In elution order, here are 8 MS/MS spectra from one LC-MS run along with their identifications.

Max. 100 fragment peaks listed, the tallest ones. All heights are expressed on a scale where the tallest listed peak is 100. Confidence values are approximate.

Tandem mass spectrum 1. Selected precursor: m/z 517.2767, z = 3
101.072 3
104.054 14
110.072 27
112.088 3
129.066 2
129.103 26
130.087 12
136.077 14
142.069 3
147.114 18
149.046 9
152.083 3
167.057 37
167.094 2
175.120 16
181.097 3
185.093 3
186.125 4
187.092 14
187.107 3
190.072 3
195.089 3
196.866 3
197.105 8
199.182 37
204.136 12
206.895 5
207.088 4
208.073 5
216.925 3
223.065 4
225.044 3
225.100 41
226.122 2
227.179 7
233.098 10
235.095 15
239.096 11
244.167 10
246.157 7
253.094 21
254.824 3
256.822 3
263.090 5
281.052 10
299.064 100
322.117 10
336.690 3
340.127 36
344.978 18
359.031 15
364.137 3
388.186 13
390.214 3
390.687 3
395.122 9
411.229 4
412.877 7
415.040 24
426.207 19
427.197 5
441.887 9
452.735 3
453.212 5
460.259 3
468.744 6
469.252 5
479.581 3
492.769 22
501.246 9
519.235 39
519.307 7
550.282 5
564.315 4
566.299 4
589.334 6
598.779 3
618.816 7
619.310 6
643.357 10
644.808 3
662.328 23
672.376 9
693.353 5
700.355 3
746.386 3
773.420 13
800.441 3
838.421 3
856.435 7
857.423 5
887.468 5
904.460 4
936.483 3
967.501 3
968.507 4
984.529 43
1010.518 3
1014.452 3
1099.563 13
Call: IISHDPSQRPNTGK
Conf.: 99%
Elemental formula: C65H108N22O22
Explained intensity: 36%
Source protein: non-specific serine/threonine protein kinase (IRE1, A0A1D8PE76)
Taxon: Candida albicans
Ions assigned: imm. Q at 101.072 | imm. H at 110.072 | imm. R-NH3 at 112.088 | y1-H2O at 129.103 | y1-NH3 at 130.087 | y1 at 147.114 | y2-H2O at 186.125 | y2-NH3 at 187.107 | a2 at 199.182 | y2 at 204.136 | b2 at 227.179 | SHD-H2O internal at 322.117 | y6++ at 336.690 | SHD internal at 340.127 | y11+++ at 412.877 | y12+++ at 441.887 | ISHD internal at 453.212 | PSQR internal at 469.252 | y13+++ at 479.581 | y9++ at 492.769 | y10++ at 550.282 | b5 at 566.299 | y11++ at 618.816 | y12++ at 662.328 | y6 at 672.376 | b13-H2O++ at 693.353 | y7 at 800.441 | y8 at 887.468 | y9-NH3 at 967.501 | y9-NH3 iso1 at 968.507 | y9 at 984.529 | y10 at 1099.563

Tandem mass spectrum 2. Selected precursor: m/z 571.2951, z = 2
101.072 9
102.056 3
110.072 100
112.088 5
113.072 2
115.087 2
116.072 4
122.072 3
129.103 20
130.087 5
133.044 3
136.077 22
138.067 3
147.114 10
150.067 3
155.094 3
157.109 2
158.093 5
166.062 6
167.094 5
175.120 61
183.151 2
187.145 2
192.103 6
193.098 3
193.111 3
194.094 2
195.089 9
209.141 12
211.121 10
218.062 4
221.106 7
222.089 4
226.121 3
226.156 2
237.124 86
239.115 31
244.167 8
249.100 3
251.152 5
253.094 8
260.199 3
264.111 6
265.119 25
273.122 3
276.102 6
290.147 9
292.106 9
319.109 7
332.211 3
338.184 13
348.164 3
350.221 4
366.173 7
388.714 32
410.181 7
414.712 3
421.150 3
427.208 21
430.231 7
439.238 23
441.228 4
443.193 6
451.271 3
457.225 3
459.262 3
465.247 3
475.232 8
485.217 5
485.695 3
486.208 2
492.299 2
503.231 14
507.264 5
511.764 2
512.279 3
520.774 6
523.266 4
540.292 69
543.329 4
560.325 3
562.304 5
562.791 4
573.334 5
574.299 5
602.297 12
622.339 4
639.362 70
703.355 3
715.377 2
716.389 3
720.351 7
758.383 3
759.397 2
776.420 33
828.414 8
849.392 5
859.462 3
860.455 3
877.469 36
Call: TYTHVIHDR
Conf.: 99%
Elemental formula: C50H76N16O15
Explained intensity: 73%
Source protein: Aldehyde dehydrogenase (CAALFM_C100410CA, A0A1D8PC76)
Taxon: Candida albicans
Ions assigned: imm. H at 110.072 | imm. R-NH3 at 112.088 | imm. Y at 136.077 | y1-H2O at 157.109 | y1-NH3 at 158.093 | y1 at 175.120 | TH-CO internal at 211.121 | TH-H2O internal at 221.106 | a2 at 237.124 | TH internal at 239.115 | IH internal at 251.152 | HD internal at 253.094 | b2 at 265.119 | y2-NH3 at 273.122 | y2 at 290.147 | THV internal at 338.184 | HVI internal at 350.221 | y6++ at 388.714 | y3-NH3 at 410.181 | y3 at 427.208 | y7-H2O++ at 430.231 | y7++ at 439.238 | THVI internal at 451.271 | VIHD internal at 465.247 | b8-H2O++ at 475.232 | b4-H2O at 485.217 | b4 at 503.231 | y8-H2O++ at 511.764 | y8++ at 520.774 | y4-NH3 at 523.266 | y4 at 540.292 | a5 at 574.299 | b5 at 602.297 | y5-NH3 at 622.339 | y5 at 639.362 | b6 at 715.377 | y6-NH3 at 759.397 | y6 at 776.420 | y7-H2O at 859.462 | y7 at 877.469

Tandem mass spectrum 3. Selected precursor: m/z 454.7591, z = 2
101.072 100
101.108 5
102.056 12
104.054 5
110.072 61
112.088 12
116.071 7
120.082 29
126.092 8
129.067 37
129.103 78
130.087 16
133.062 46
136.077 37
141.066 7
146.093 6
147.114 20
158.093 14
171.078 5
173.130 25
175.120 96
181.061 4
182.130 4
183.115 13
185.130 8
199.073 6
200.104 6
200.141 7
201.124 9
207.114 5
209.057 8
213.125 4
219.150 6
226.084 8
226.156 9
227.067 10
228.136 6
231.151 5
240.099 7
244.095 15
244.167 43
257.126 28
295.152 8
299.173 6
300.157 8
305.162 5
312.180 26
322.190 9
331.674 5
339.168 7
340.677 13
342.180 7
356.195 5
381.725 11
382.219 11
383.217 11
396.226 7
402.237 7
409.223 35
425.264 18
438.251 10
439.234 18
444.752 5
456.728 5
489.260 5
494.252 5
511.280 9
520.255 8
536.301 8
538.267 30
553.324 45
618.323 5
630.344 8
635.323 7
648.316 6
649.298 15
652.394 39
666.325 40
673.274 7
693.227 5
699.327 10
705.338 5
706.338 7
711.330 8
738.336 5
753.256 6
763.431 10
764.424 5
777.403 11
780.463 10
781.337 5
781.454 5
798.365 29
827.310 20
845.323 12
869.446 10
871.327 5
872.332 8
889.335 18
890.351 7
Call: GAQVQLHR
Conf.: 99%
Elemental formula: C38H65N15O11
Explained intensity: 36%
Source protein: Uncharacterized protein (CAALFM_CR02880WA, Q5A1Z7)
Taxon: Candida albicans
Ions assigned: a2 at 101.072 | imm. H at 110.072 | imm. R-NH3 at 112.088 | b2 at 129.067 | y1-NH3 at 158.093 | y1 at 175.120 | b3-NH3 at 240.099 | b3 at 257.126 | y2-NH3 at 295.152 | AQV internal at 299.173 | y2 at 312.180 | b4-NH3 at 339.168 | b4 at 356.195 | y6-NH3++ at 382.219 | y3 at 425.264 | y4-NH3 at 536.301 | y4 at 553.324 | y5 at 652.394 | y6-NH3 at 763.431
Likely co-fragmented peptide: INQHGGMIQAHR (3+, m/z 454.57): b2 at 228.136 | y3 at 383.217 | y4 at 511.280 | b7 at 738.336 | y8 at 869.446

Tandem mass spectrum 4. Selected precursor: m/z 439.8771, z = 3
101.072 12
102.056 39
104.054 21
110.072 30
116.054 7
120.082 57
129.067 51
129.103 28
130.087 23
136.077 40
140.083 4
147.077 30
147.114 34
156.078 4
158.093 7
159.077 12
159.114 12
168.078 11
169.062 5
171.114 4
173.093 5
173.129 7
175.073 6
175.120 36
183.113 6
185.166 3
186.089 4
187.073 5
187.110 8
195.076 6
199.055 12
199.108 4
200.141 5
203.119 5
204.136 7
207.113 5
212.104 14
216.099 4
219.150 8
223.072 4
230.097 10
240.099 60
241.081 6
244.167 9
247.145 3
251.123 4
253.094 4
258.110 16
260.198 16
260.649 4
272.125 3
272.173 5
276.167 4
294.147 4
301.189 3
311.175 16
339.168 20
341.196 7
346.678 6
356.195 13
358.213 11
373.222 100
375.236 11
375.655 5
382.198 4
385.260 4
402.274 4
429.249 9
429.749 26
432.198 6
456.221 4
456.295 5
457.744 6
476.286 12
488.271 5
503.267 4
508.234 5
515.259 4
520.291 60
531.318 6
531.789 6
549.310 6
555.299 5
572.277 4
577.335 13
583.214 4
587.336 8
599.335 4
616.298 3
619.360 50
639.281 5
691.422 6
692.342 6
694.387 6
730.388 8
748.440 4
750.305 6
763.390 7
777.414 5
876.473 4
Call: SSNDHEVSAMLK
Conf.: 90%
Elemental formula: C53H88N16O21S
Explained intensity: 20%
Source protein: AAA+ ATPase domain-containing protein (CAALFM_CR03640CA, Q5A026)
Taxon: Candida albicans
Ions assigned: imm. E at 102.056 | imm. M at 104.054 | imm. H at 110.072 | y1-H2O at 129.103 | y1-NH3 at 130.087 | a2 at 147.077 | y1 at 147.114 | b2 at 175.073 | y2 at 260.198 | y8++ at 457.744 | y9++ at 515.259 | y5 at 549.310 | y10++ at 572.277

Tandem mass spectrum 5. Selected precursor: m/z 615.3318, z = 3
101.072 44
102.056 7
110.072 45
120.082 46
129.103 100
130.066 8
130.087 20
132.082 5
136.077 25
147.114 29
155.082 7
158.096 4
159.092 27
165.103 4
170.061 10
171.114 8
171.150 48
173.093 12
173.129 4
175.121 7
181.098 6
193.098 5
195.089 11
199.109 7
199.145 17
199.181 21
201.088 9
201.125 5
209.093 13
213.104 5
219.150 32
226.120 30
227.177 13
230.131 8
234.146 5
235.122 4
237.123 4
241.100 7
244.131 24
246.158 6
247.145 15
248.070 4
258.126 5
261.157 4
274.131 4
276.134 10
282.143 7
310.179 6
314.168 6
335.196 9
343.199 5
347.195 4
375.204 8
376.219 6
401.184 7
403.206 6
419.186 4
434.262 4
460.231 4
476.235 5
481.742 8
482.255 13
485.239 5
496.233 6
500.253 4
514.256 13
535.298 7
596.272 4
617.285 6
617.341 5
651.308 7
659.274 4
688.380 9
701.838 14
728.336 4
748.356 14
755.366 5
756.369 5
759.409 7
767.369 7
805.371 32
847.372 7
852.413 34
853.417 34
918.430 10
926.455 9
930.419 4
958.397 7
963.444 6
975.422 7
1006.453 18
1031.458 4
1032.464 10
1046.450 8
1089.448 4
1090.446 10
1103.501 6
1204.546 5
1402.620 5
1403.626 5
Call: VVDKPTTANIGPHGFYK
Conf.: 90%
Elemental formula: C85H130N22O24
Explained intensity: 30%
Source protein: Coatomer subunit beta (SEC26, Q5A6M6)
Taxon: Candida albicans
Ions assigned: imm. H at 110.072 | imm. F at 120.082 | y1-H2O at 129.103 | y1-NH3 at 130.087 | imm. Y at 136.077 | y1 at 147.114 | a2 at 171.150 | b2 at 199.145 | b5-H2O++ at 261.157 | y2 at 310.179 | b3 at 314.168 | VDK internal at 343.199 | y7++ at 403.206 | PTTAN internal at 485.239

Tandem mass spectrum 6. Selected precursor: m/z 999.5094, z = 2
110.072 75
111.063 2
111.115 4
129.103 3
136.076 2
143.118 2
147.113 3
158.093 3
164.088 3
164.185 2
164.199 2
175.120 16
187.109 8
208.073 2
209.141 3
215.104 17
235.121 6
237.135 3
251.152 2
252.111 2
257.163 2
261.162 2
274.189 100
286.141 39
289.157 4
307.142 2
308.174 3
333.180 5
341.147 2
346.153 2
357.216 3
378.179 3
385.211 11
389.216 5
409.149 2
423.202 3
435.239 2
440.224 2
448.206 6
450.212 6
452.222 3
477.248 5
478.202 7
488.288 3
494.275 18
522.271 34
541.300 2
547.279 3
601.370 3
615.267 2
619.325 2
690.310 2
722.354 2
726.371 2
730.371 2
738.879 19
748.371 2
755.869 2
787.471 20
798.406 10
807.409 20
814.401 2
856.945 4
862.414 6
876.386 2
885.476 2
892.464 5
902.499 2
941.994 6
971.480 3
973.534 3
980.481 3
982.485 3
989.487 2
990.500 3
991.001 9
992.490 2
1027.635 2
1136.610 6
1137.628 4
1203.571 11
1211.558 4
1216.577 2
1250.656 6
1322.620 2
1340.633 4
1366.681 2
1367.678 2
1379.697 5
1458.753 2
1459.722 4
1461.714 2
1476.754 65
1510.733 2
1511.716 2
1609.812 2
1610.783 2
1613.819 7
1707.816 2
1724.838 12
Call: DVAVHPENHPDSVLVDVR
Conf.: 98%
Elemental formula: C86H136N26O29
Explained intensity: 80%
Source protein: Thiosulfate sulfurtransferase (CAALFM_CR07020WA, A0A1D8PTD8)
Taxon: Candida albicans
Ions assigned: imm. H at 110.072 | y1-NH3 at 158.093 | y1 at 175.120 | a2 at 187.109 | VH-CO internal at 209.141 | b2 at 215.104 | HP internal at 235.121 | VH internal at 237.135 | NH internal at 252.111 | y2-NH3 at 257.163 | y2 at 274.189 | b3 at 286.141 | AVH internal at 308.174 | PEN internal at 341.147 | a4 at 357.216 | b4 at 385.211 | y3 at 389.216 | y4 at 488.288 | a5 at 494.275 | b5 at 522.271 | y5 at 601.370 | b6 at 619.325 | y13-NH3++ at 730.371 | y13++ at 738.879 | b7 at 748.371 | b14++ at 755.869 | y7 at 787.471 | y14-H2O++ at 798.406 | y14++ at 807.409 | y15++ at 856.945 | b8 at 862.414 | y8-NH3 at 885.476 | y16++ at 892.464 | y8 at 902.499 | y17++ at 941.994 | p-H2O++ at 990.500 | p-NH3++ at 991.001 | y10 at 1136.610 | b11 at 1211.558 | y11 at 1250.656 | y12 at 1379.697 | y13-H2O at 1458.753 | y13-NH3 at 1459.722 | y13 at 1476.754 | b14 at 1510.733 | b15 at 1609.812 | y14 at 1613.819 | b16-NH3 at 1707.816 | b16 at 1724.838

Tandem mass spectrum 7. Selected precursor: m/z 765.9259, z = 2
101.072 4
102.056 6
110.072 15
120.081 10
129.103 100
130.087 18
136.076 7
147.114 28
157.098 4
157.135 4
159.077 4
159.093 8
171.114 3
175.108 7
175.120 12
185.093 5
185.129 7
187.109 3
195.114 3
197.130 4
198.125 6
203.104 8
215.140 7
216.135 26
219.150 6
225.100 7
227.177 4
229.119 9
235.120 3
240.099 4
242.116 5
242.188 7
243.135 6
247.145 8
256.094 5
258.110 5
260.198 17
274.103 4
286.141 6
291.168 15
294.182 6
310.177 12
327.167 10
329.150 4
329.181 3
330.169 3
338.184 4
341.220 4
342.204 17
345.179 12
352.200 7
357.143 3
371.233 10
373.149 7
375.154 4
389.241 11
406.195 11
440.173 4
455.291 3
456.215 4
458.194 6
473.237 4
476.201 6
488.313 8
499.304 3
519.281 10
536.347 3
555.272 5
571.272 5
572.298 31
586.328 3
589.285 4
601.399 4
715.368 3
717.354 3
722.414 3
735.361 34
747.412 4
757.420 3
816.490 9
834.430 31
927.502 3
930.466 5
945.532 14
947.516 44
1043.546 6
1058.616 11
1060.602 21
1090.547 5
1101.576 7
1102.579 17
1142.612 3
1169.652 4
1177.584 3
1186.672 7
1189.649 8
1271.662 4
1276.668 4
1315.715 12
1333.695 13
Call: SKEQLESQLVELK
Conf.: 99%
Elemental formula: C66H115N17O24
Explained intensity: 42%
Source protein: Large ribosomal subunit protein uL29 (RPL35, A0A1D8PK30)
Taxon: Candida albicans
Ions assigned: imm. Q at 101.072 | imm. E at 102.056 | y1-H2O at 129.103 | y1-NH3 at 130.087 | y1 at 147.114 | b2-H2O at 198.125 | b2 at 216.135 | y2-H2O at 242.188 | y2 at 260.198 | b3-H2O at 327.167 | SQL internal at 329.181 | LES internal at 330.169 | QLV internal at 341.220 | LVE internal at 342.204 | b3 at 345.179 | y3-H2O at 371.233 | y3 at 389.241 | LVEL internal at 455.291 | b4-NH3 at 456.215 | b4 at 473.237 | y4 at 488.313 | b5 at 586.328 | y5 at 601.399 | b6 at 715.368 | y12++ at 722.414 | p-NH3++ at 757.420 | y7 at 816.490 | b8 at 930.466 | y8 at 945.532 | b9 at 1043.546 | y9 at 1058.616 | b10 at 1142.612 | y10-NH3 at 1169.652 | y10 at 1186.672 | b11 at 1271.662 | y11 at 1315.715

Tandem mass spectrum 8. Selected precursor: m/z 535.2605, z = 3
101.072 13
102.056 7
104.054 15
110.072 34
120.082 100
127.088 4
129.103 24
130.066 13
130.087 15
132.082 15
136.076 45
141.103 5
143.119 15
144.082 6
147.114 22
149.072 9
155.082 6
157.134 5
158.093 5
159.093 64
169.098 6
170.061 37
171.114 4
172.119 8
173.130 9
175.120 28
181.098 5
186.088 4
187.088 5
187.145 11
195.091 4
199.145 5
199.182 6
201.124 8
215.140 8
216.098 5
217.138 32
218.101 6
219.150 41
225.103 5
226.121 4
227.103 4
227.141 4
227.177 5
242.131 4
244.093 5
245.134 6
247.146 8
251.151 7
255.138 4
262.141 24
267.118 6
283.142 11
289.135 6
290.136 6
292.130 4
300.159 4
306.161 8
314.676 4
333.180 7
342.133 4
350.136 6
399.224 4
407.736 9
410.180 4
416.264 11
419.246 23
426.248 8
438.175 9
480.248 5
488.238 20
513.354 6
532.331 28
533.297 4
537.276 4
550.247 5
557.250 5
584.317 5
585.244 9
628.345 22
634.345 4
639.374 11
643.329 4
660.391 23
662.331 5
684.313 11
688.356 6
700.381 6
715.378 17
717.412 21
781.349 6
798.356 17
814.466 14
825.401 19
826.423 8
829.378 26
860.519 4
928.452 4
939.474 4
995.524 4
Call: WMYQGLHSLPEDK
Conf.: 99%
Elemental formula: C73H106N18O21S
Explained intensity: 26%
Source protein: Nucleoporin (CAALFM_CR00230WA, A0A1D8PRM4)
Taxon: Candida albicans
Ions assigned: imm. Q at 101.072 | imm. E at 102.056 | imm. M at 104.054 | imm. H at 110.072 | y1-H2O at 129.103 | y1-NH3 at 130.087 | imm. Y at 136.076 | y1 at 147.114 | imm. W at 159.093 | y3-H2O++ at 187.088 | y2 at 262.141 | a2 at 290.136 | PED internal at 342.133 | y4 at 488.238 | y6 at 688.356 | y9 at 995.524

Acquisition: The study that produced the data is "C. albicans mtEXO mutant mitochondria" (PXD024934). Species of origin: Candida albicans. Recorded for this sample: material: isolated mitochondria; extract: FASP trypsin digest. The digesting enzyme was trypsin. Note that the data were acquired on LTQ Orbitrap Elite with HCD fragmentation.